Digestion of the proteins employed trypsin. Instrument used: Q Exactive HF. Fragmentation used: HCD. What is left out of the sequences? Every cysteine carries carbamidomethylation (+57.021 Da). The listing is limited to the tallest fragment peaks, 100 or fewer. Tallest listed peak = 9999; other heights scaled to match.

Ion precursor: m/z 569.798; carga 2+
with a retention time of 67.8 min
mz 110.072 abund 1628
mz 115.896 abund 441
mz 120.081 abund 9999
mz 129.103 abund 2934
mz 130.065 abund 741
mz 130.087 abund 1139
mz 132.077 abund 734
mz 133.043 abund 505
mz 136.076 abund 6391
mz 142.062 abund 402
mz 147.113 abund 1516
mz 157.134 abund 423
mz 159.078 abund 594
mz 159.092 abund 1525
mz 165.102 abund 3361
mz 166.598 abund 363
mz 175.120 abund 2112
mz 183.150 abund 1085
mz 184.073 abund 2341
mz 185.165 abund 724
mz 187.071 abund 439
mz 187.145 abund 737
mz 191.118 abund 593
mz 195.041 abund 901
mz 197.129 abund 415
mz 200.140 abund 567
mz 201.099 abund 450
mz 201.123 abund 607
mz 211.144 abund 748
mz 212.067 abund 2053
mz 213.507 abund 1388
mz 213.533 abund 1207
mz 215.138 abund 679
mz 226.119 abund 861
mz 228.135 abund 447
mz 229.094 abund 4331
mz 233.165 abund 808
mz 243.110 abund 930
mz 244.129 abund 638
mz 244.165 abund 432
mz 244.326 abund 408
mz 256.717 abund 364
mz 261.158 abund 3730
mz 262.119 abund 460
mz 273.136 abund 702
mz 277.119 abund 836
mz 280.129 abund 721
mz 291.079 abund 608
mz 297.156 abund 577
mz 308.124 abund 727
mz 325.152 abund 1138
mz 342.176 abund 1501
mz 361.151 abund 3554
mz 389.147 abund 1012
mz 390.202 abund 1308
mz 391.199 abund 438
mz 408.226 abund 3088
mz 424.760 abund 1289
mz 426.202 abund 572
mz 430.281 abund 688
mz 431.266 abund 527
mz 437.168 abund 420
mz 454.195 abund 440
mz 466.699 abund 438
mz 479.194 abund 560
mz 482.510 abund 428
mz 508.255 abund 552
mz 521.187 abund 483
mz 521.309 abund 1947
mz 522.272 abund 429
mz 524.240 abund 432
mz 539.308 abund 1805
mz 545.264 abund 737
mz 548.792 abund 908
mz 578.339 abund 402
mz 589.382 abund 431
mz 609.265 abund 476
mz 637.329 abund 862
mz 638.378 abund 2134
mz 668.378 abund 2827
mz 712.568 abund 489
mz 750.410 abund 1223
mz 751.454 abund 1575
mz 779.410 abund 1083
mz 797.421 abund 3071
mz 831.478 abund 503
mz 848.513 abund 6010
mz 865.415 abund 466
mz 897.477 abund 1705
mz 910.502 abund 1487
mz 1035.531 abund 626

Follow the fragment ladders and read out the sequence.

The precursor's neutral mass is 1137.581 Da, given m/z 569.798 and charge 2+.

Beginning at water plus a proton (19.018), read the y ions from the C-terminus:
y1 147.113: +128.095 = K
y2 261.158: +114.045 = N
y3 408.226: +147.068 = F
y4 521.309: +113.083 = L/I
y5 668.378: +147.069 = F
y6 797.421: +129.043 = E
y7 910.502: +113.081 = L/I
Gap between the last y ion and the whole peptide (MH+): 228.09 = maybe M + P, or N + N; order not shown

b fragments, read from the N-terminus, starting with one proton (1.007):
b2 229.094: +228.087 = maybe M + P, or N + N; order not shown
b3 342.176: +113.082 = L/I

These singly charged ions give only part of the sequence: (228.087 Da)LEFLFNK. I and L are not distinguished.

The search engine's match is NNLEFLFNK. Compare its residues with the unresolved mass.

NN accounts for the 228.087 gap (calc. 228.086).
Whole peptide: calculated 1137.582 Da, measured 1137.581.

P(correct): 0.99
Peak assignments: imm F = 120.081, b2+ = 229.094, y2+ = 261.158, y3+ = 408.226, y6+ = 797.421, y1-H2O+ = 129.103, y5+ = 668.378, b2-NH3+ = 212.067, y4+ = 521.309, y1+ = 147.113, b3+ = 342.176, y7+ = 910.502, int. LEF = 390.202, y1-NH3+ = 130.087, b3-NH3+ = 325.152, y6-H2O+ = 779.410, y2-NH3+ = 244.129, a2+ = 201.099, b4-NH3+ = 454.195, y3-NH3+ = 391.199, int. FLFN = 522.272